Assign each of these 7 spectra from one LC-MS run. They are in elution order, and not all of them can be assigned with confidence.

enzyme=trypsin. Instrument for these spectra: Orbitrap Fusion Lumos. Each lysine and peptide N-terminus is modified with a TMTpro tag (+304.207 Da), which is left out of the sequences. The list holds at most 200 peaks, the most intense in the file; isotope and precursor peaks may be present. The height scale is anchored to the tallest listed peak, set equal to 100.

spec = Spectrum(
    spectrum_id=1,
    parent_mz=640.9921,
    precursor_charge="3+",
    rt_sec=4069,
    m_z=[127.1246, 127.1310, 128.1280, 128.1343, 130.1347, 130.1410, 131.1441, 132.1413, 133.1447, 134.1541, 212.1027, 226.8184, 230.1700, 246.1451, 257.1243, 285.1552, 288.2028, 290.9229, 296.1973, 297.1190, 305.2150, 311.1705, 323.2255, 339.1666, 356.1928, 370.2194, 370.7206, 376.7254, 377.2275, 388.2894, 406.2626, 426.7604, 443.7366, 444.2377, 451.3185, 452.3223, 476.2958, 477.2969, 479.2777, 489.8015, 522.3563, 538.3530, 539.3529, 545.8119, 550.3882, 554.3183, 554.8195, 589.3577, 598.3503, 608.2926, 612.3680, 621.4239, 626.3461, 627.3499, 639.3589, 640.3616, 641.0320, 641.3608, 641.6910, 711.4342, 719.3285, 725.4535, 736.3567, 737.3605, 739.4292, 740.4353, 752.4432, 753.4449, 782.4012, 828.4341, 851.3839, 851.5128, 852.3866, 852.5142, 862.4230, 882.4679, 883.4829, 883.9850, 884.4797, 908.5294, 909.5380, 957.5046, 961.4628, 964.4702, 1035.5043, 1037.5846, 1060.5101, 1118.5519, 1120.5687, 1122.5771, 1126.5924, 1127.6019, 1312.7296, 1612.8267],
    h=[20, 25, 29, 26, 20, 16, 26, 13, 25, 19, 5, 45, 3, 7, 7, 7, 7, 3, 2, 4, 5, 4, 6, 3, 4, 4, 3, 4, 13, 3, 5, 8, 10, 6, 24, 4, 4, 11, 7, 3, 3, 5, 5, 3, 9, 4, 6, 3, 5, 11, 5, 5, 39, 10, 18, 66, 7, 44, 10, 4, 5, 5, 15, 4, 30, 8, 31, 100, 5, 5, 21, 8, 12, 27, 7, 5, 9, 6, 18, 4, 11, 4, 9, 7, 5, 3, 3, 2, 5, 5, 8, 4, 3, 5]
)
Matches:
#1 SSFIM(+15.99)AIDQGTTSSR | near certain, 99%
Peak assignments: 127.1246 reporter, 127.1310 reporter, 128.1280 reporter, 128.1343 reporter, 130.1347 reporter, 130.1410 reporter, 131.1441 reporter, 132.1413 reporter, 133.1447 reporter, 134.1541 reporter, 305.2150 tag ion, 479.2777 b2, 598.3503 a3, 608.2926 y6, 626.3461 b3, 627.3499 b3 13C, 711.4342 a4, 719.3285 y7-NH3, 736.3567 y7, 737.3605 y7 13C, 739.4292 b4, 740.4353 b4 13C, 851.3839 y8, 852.3866 y8 13C, 957.5046 b6, 964.4702 y9, 1035.5043 y10

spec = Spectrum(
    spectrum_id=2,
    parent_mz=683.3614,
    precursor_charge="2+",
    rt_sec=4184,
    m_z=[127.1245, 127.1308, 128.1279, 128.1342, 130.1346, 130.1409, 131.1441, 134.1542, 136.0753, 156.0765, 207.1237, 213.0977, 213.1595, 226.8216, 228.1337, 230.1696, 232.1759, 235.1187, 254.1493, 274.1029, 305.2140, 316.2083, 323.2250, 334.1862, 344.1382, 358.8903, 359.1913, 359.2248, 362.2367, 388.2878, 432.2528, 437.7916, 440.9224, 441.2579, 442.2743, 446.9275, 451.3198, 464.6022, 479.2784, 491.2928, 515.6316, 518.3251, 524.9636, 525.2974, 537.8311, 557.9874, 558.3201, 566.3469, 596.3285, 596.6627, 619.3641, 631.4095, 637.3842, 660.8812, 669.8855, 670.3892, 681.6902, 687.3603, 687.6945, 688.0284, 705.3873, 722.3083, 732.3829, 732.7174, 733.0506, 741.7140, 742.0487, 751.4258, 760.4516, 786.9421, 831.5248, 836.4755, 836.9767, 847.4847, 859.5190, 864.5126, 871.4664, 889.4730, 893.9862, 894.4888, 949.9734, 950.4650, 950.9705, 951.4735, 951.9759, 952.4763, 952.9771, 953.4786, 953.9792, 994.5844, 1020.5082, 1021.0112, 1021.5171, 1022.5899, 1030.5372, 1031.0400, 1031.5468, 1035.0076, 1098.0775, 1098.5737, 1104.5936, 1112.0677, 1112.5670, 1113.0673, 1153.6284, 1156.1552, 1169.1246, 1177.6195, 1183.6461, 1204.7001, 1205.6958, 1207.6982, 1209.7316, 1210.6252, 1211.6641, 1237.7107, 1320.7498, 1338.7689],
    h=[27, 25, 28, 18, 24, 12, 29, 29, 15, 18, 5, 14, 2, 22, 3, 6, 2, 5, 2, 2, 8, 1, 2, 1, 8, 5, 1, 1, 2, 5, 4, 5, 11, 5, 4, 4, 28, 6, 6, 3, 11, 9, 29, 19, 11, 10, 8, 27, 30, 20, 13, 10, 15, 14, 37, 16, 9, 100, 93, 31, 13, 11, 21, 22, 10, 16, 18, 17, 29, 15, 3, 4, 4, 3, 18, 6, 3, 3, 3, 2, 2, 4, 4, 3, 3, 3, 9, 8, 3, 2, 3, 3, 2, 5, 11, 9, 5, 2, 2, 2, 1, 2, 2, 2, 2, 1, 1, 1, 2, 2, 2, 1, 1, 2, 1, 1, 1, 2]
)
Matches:
#1 GGVLEVYMGH | very likely, 90%
Peak assignments: 127.1245 reporter, 127.1308 reporter, 128.1279 reporter, 128.1342 reporter, 130.1346 reporter, 130.1409 reporter, 131.1441 reporter, 134.1542 reporter, 136.0753 Y immonium, 156.0765 y1, 213.0977 y2, 305.2140 tag ion, 344.1382 y3, 362.2367 b1, 518.3251 b3, 631.4095 b4, 760.4516 b5, 831.5248 a6, 859.5190 b6, 994.5844 a7, 1022.5899 b7, 1153.6284 b8

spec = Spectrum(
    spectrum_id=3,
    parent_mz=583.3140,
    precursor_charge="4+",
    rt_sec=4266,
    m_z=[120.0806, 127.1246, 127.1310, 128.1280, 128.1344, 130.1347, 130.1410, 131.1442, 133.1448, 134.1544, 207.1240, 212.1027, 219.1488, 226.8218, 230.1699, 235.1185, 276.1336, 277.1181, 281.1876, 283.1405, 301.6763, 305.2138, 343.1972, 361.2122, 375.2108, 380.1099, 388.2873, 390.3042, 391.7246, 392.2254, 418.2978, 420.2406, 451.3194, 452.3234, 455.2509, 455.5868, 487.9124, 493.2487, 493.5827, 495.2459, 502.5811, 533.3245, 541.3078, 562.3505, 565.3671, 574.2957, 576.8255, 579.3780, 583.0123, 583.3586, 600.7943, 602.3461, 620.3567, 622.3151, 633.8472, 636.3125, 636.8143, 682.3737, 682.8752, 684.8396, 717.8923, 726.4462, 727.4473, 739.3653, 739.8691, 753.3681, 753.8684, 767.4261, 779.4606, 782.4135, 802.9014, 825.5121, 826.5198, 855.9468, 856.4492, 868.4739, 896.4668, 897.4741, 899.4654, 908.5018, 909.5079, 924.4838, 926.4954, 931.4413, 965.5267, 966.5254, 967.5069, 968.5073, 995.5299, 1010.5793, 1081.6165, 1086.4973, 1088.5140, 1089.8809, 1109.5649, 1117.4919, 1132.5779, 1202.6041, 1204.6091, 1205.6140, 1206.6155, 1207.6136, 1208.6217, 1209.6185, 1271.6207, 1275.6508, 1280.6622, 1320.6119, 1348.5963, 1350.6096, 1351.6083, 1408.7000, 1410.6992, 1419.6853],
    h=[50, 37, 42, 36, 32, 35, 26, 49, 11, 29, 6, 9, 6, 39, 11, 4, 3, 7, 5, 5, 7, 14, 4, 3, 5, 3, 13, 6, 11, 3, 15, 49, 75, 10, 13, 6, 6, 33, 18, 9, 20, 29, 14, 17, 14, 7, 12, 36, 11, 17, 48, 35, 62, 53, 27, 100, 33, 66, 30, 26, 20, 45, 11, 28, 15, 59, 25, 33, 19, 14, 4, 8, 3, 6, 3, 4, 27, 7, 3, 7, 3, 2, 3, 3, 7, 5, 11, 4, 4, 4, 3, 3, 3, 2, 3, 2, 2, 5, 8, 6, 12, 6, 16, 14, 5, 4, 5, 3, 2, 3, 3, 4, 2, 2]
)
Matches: unassigned

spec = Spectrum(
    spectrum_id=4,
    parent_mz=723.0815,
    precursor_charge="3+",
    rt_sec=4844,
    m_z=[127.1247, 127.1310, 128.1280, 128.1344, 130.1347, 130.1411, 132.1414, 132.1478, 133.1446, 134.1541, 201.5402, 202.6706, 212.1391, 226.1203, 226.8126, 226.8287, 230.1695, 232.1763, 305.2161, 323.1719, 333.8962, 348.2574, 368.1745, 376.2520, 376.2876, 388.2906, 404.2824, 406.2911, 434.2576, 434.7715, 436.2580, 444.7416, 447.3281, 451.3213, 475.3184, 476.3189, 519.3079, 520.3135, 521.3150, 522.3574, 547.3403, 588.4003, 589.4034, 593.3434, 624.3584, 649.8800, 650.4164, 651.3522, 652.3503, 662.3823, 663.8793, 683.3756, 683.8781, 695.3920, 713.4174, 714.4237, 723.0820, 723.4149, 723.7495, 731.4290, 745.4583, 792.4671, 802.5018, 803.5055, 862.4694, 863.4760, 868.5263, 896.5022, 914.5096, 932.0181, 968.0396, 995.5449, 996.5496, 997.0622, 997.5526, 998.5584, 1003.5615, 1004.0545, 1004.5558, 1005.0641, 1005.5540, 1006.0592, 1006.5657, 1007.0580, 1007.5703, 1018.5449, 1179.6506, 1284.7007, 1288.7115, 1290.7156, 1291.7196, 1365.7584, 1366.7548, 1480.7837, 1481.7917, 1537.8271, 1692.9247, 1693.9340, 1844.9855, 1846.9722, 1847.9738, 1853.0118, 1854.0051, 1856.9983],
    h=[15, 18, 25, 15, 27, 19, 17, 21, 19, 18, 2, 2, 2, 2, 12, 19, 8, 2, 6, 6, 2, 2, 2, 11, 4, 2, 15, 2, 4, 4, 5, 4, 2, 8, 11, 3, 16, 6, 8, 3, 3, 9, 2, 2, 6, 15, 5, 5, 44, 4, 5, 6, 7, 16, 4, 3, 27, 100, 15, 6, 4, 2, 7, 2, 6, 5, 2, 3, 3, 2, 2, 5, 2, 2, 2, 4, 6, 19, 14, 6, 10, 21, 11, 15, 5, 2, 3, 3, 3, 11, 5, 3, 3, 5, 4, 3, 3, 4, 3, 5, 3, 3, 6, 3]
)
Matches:
#1 AVLVDSVVDD(-18.01)KFNR | toss-up, 40%
#2 AVLVDSVVD(-18.01)DKFNR | long shot, 35%
#3 AVLVDS(-18.01)VVDDKFNR | long shot, 10%
Positional isomers that this scan does not fully resolve.
Peak assignments under the best match: 127.1247 reporter, 127.1310 reporter, 128.1280 reporter, 128.1344 reporter, 130.1347 reporter, 130.1411 reporter, 132.1414 reporter, 132.1478 reporter, 133.1446 reporter, 134.1541 reporter, 305.2161 tag ion, 348.2574 a1, 376.2520 b1, 434.7715 y4(2+), 447.3281 a2, 475.3184 b2, 476.3189 b2 13C, 588.4003 b3, 589.4034 b3 13C, 683.3756 y9(2+), 683.8781 y9(2+) 13C, 723.0820 p(3+), 802.5018 b5, 803.5055 b5 13C, 868.5263 y4, 896.5022 y13(2+), 1179.6506 y7, 1365.7584 y9, 1366.7548 y9 13C, 1480.7837 y10, 1481.7917 y10 13C, 1692.9247 y12, 1693.9340 y12 13C

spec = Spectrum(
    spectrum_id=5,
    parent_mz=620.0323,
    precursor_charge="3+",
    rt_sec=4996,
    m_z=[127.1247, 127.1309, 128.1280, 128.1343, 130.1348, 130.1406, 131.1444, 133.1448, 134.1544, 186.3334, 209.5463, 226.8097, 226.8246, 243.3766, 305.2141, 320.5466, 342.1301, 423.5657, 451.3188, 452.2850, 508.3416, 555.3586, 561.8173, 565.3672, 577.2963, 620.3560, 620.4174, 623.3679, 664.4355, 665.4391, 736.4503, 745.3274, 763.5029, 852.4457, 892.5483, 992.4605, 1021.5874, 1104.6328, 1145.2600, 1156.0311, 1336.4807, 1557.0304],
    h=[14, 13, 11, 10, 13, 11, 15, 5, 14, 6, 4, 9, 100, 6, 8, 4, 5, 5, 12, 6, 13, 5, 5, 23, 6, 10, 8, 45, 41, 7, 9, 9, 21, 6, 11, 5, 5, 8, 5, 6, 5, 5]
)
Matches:
#1 FLVVEETIN(+0.98)GK | very likely, 90%
Peak assignments: 127.1247 reporter, 127.1309 reporter, 128.1280 reporter, 128.1343 reporter, 130.1348 reporter, 130.1406 reporter, 131.1444 reporter, 133.1448 reporter, 134.1544 reporter, 305.2141 tag ion, 451.3188 y1, 452.2850 b1, 508.3416 y2, 565.3672 b2, 623.3679 y3, 664.4355 b3, 665.4391 b3 13C, 736.4503 y4, 763.5029 b4, 892.5483 b5, 1021.5874 b6, 1104.6328 b7-H2O

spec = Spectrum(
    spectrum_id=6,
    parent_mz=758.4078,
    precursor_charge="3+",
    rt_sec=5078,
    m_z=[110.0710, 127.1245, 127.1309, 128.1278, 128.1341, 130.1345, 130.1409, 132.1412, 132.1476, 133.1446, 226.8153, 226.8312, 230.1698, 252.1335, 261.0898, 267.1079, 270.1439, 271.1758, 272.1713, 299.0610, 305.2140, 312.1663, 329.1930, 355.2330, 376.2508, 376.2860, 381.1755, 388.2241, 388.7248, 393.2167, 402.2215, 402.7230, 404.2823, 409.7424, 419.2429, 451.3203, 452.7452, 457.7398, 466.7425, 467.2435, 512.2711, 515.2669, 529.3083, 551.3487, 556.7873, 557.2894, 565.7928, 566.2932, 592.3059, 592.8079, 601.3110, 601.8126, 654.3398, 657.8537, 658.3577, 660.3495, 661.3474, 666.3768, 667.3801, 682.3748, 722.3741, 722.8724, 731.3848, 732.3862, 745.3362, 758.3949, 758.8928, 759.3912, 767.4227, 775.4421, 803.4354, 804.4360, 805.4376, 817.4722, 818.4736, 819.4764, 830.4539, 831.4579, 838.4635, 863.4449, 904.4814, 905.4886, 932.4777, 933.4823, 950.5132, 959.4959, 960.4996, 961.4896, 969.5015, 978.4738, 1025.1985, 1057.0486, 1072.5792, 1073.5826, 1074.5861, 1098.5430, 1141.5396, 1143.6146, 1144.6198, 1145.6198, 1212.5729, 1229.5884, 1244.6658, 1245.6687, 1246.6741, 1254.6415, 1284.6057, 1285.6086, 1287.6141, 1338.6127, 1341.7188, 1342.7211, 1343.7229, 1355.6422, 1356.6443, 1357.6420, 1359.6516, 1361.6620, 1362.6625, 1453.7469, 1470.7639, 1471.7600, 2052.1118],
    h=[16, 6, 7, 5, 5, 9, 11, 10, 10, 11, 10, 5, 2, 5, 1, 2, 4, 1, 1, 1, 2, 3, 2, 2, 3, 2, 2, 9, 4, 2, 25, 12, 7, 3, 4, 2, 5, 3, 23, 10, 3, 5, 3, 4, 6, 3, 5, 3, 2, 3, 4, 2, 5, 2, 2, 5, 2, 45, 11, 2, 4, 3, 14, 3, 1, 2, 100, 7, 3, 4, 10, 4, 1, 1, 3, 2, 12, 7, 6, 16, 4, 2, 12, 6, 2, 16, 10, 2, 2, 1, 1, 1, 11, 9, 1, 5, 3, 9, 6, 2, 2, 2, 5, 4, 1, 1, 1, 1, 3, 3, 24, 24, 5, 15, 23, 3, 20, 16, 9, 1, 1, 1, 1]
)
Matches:
#1 VFDHEPTALEVAMSIGPR | very likely, 90%
Peak assignments: 110.0710 H immonium, 127.1245 reporter, 127.1309 reporter, 128.1278 reporter, 128.1341 reporter, 130.1345 reporter, 130.1409 reporter, 132.1412 reporter, 132.1476 reporter, 133.1446 reporter, 252.1335 int(PTA-H2O), 267.1079 int(HE), 270.1439 int(PTA), 272.1713 y2, 305.2140 tag ion, 312.1663 y3-NH3, 329.1930 y3, 376.2860 a1, 393.2167 b4-H2O(2+), 402.2215 b4(2+), 402.7230 b4(2+) 13C, 404.2823 b1, 457.7398 b5-H2O(2+), 466.7425 b5(2+), 467.2435 b5(2+) 13C, 512.2711 int(PTALE), 515.2669 b6(2+), 529.3083 y5, 551.3487 b2, 556.7873 b7-H2O(2+), 557.2894 b7-H2O(2+) 13C, 565.7928 b7(2+), 566.2932 b7(2+) 13C, 592.3059 b8-H2O(2+), 592.8079 b8-H2O(2+) 13C, 601.3110 b8(2+), 601.8126 b8(2+) 13C, 657.8537 b9(2+), 658.3577 b9(2+) 13C, 660.3495 y6, 661.3474 y6 13C, 666.3768 b3, 667.3801 b3 13C, 722.3741 b10(2+), 722.8724 b10(2+) 13C, 731.3848 y7, 732.3862 y7 13C, 775.4421 a4, 803.4354 b4, 804.4360 b4 13C, 805.4376 b4 13C2, 830.4539 y8, 831.4579 y8 13C, 904.4814 a5, 905.4886 a5 13C, 932.4777 b5, 933.4823 b5 13C, 959.4959 y9, 960.4996 y9 13C, 1072.5792 y10, 1073.5826 y10 13C, 1074.5861 y10 13C2, 1143.6146 y11, 1144.6198 y11 13C, 1145.6198 y11 13C2, 1244.6658 y12, 1245.6687 y12 13C, 1246.6741 y12 13C2, 1341.7188 y13, 1342.7211 y13 13C, 1343.7229 y13 13C2, 1470.7639 y14, 1471.7600 y14 13C

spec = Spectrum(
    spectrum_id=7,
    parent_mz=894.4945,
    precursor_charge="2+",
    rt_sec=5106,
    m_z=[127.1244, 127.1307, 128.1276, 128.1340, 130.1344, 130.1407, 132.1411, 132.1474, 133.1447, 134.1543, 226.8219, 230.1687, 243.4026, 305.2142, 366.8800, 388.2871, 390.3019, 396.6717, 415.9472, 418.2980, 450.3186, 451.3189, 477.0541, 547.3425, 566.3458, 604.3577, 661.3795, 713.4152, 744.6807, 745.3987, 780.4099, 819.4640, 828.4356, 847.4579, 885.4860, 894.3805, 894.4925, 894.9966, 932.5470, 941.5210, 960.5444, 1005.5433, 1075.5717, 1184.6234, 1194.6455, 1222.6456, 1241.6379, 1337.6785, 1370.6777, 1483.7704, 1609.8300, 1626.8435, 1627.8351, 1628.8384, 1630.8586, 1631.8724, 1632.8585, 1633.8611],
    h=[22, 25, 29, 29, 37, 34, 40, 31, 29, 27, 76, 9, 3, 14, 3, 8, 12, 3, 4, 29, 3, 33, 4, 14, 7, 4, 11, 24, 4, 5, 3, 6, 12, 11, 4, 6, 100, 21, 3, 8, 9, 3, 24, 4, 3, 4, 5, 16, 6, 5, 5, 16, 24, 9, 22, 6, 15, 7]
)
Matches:
#1 IQ(+0.98)GGWLDFDK | near certain, 99%
Peak assignments: 127.1244 reporter, 127.1307 reporter, 128.1276 reporter, 128.1340 reporter, 130.1344 reporter, 130.1407 reporter, 132.1411 reporter, 132.1474 reporter, 133.1447 reporter, 134.1543 reporter, 305.2142 tag ion, 390.3019 a1, 418.2980 b1, 451.3189 y1, 547.3425 b2, 566.3458 y2, 604.3577 b3, 661.3795 b4, 713.4152 y3, 819.4640 a5, 828.4356 y4, 847.4579 b5, 885.4860 p-H2O(2+), 894.4925 p(2+), 894.9966 p(2+) 13C, 932.5470 a6, 941.5210 y5, 960.5444 b6, 1075.5717 b7, 1184.6234 y7, 1194.6455 a8, 1222.6456 b8, 1241.6379 y8, 1337.6785 b9, 1370.6777 y9